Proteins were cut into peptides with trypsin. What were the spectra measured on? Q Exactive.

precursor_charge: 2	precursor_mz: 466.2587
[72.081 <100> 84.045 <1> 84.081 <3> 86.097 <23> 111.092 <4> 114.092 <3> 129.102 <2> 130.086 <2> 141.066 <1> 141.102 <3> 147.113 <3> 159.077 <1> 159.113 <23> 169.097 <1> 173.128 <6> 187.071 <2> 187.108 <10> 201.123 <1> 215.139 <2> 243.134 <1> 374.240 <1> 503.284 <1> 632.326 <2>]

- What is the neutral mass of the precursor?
  The neutral mass is 930.503 Da, from (m/z − 1.00728) × 2.

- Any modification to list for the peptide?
  The answer is no.

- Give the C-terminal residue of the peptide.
  K (lysine).

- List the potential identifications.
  {"VSLEENIK": "confident, 99%"}

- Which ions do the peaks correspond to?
  72.081  imm(V)
84.045  imm(E-H2O)
84.081  imm(K-NH3)
86.097  imm(L/I)
129.102  y1-H2O
130.086  y1-NH3
147.113  y1
159.113  a2
169.097  b2-H2O
173.128  int. SL-CO
187.108  b2
201.123  int. SL
215.139  int. LE-CO
243.134  int. LE
374.240  y3
503.284  y4
632.326  y5

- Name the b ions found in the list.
  b2.